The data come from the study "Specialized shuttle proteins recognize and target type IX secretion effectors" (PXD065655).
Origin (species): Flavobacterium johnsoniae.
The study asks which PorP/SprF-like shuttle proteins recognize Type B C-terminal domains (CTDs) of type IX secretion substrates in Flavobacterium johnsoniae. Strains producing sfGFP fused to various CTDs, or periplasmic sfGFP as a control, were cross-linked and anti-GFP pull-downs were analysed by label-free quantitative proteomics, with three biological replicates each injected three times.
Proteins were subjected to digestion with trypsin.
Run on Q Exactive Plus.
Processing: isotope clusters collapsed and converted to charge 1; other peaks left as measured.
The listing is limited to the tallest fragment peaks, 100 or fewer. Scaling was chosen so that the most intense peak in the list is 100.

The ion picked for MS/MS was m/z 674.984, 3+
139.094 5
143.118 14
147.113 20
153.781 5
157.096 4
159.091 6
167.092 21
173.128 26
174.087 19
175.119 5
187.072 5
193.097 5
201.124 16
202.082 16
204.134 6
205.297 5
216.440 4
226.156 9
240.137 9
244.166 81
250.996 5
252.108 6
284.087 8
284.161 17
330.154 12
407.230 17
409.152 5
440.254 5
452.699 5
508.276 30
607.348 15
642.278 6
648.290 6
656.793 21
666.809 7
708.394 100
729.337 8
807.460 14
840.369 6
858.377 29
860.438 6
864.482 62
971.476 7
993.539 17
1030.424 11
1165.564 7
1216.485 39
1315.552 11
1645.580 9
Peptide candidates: {"NSIGHGYED[Carbamidomethyl]EGVTVTYPK": 0.85, "other": 0.15}
Molecular formula: C88H131N23O32 | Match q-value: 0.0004 | Taxon: Flavobacterium johnsoniae | Measured neutral mass: 2021.930 Da | Stretches of unproven order: N1-S2, I3-Y7
What each peak is:
147.11: y1
157.10: internal-GV
173.13: internal-SI-CO
174.09: a2
187.07: internal-EG
201.12: internal-SI
202.08: b2
226.16: y2-H2O
244.17: y2
252.11: internal-GHG
407.23: y3
508.28: y4
607.35: y5
708.39: y6
729.34: b7
807.46: y7
840.37: b8-H2O
858.38: b8
864.48: y8
1030.42: b9
1165.56: y10
1216.49: b11
1315.55: b12